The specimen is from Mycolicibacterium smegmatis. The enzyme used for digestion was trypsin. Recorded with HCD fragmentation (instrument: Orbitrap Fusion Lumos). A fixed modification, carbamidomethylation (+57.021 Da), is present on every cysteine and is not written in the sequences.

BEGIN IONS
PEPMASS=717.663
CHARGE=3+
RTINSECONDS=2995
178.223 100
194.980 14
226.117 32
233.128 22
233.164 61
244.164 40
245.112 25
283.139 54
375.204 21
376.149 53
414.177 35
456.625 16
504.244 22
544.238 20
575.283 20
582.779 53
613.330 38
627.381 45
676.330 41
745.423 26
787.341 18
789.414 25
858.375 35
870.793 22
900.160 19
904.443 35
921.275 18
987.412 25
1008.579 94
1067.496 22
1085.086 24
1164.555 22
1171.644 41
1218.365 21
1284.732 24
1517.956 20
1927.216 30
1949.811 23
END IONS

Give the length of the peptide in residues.
Peptide length = 18 residues.

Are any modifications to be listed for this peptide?
The answer is no.

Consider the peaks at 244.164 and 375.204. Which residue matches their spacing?
Observed 131.040, residue mass 131.040, matched to methionine (M).

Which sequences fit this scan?
FHEPFEAEPYDLTAEMPK
Match confidence: 0.99
Also possible: none close

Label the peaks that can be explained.
y2 = 244.164 | y3 = 375.204 | y4 = 504.244 | y5 = 575.283 | y6 = 676.330 | y7 = 789.414 | y8 = 904.443 | y9 = 1067.496 | y10 = 1164.555 | y10^2 = 582.779 | b3 = 414.177 | b6 = 787.341 | b7 = 858.375 | b8 = 987.412 | internal-PYD = 376.149

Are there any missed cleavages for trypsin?
No site was missed.

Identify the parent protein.
Alpha/beta hydrolase fold protein (MSMEI_4872, I7GDA4), residues 322 to 339; number of other genes with the same peptide: 1.